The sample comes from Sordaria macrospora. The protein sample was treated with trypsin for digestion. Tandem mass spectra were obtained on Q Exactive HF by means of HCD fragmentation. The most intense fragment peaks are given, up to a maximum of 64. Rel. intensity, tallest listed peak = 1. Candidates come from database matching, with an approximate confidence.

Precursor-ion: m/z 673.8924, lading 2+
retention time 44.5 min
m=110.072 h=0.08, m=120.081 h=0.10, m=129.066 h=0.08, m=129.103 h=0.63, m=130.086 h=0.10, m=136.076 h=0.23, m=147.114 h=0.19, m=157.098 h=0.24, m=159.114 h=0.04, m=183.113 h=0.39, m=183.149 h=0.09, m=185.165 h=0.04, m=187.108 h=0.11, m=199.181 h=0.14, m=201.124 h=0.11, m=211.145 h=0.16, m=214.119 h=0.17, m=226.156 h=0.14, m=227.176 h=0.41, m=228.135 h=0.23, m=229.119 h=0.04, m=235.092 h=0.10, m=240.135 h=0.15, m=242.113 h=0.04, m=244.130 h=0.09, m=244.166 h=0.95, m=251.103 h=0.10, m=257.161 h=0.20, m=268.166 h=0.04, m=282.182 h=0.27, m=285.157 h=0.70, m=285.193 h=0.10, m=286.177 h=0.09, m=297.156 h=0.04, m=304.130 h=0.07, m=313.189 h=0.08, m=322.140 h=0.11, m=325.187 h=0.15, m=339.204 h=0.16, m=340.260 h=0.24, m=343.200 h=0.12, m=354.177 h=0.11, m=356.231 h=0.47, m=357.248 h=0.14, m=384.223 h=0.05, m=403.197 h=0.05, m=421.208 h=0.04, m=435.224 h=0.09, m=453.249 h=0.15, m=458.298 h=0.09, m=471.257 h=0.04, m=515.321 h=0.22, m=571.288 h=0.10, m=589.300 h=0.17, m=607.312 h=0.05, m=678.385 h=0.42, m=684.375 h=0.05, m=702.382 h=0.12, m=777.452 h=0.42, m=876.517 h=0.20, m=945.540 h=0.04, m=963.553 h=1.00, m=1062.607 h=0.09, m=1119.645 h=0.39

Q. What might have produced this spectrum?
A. AGVGVSVVYGTLPK
Reliability: confident

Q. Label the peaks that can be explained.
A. y1+ at 147.114, y2+ at 244.166, y3+ at 357.248, y4+ at 458.298, y5+ at 515.321, y6+ at 678.385, y7+ at 777.452, y8+ at 876.517, y9+ at 963.553, y11+ at 1119.645, b2+ at 129.066, b3+ at 228.135, b4+ at 285.157, b5+ at 384.223, b6+ at 471.257, y1-H2O+ at 129.103, y1-NH3+ at 130.086, y2-H2O+ at 226.156, y9-H2O+ at 945.540, b6-H2O+ at 453.249, a4+ at 257.161, a5+ at 356.231, int(GV) at 157.098, int(VS-CO) at 159.114, int(LP-CO) at 183.149, int(VS) at 187.108, int(LP) at 211.145, int(GVG) at 214.119, int(GVS) at 244.130, int(VSV-H2O) at 268.166, int(VSV) at 286.177, int(YGT-H2O) at 304.130, int(GVGV) at 313.189, int(YGT) at 322.140, int(VGVS) at 343.200, int(VYGT) at 421.208, int(YGTL) at 435.224, imm Y at 136.076

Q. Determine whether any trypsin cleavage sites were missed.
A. There are none.

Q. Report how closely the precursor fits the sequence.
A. The calculated m/z equals 673.8876; accordingly, the error equals +7.2 ppm.